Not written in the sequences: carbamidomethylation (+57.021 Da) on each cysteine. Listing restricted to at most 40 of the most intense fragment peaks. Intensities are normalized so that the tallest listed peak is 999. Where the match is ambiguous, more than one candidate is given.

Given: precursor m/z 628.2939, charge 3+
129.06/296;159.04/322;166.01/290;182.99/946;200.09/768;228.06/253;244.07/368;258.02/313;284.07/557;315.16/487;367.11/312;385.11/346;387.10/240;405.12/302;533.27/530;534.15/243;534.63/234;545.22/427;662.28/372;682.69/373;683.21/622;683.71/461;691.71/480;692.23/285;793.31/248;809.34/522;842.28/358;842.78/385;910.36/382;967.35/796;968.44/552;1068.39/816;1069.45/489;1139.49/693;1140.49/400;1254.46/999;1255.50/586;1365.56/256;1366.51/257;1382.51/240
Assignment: AQDSVQDATGTFEKEEK (0.99)
Modified residues: none | Formula: C78H123N21O33 | Share of listed intensity explained: 71% | Backbone bonds with an ion: 12 of 16 | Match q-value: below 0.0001
Fragment assignments:
mz,ion
1254.46,y11+
182.99,b2-NH3+
1068.39,y9+
967.35,y8+
200.09,b2+
1139.49,y10+
1255.50,y11+ isotope
968.44,y8+ isotope
533.27,y4+
809.34,y6+
1069.45,y9+ isotope
315.16,b3+
691.71,y12++
1140.49,y10+ isotope
842.78,y15++
910.36,y7+
662.28,y5+
385.11,b4-NH3+
405.12,y3+
129.06,y1-H2O+
1366.51,y12-NH3+ isotope
1365.56,y12-NH3+
534.15,y4+ isotope
387.10,y3-H2O+
1382.51,y12+
534.63,y9++

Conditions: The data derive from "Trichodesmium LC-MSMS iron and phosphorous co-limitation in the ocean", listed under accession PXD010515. Taxon: Trichodesmium erythraeum IMS101. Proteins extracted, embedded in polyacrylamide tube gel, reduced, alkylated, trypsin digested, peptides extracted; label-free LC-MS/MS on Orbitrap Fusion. The sample: strain: IMS101. The proteins had been digested by trypsin. Data acquired on Orbitrap Fusion. MS2 resolution: low (0.5 m/z tolerance).